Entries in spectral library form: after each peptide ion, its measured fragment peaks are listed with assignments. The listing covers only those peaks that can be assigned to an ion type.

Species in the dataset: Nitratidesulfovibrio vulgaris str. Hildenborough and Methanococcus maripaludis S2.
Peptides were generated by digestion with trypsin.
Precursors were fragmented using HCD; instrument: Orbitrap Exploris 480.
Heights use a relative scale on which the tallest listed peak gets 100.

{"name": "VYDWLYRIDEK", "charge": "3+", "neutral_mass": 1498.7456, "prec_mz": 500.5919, "mzs": [129.102, 130.086, 136.076, 147.113, 159.092, 235.144, 251.103, 258.145, 263.140, 274.119, 276.156, 279.097, 302.114, 465.178, 468.762, 561.802, 619.316, 660.369, 700.848, 805.423, 823.432, 936.516, 1122.595, 1237.619], "intensities": [22, 13, 100, 21, 30, 56, 8, 39, 8, 25, 35, 8, 22, 10, 7, 33, 50, 9, 43, 7, 44, 43, 12, 7], "label": ["y1-H2O", "y1-NH3", "imm(Y)", "y1", "imm(W)", "a2", "internal YD-CO", "y2-H2O", "b2", "internal DW-CO", "y2", "internal YD", "internal DW", "internal YDW", "y7^2", "y8^2", "y9^2", "y5", "y10^2", "y6-H2O", "y6", "y7", "y8", "y9"]}
ID confidence: very strong, 99%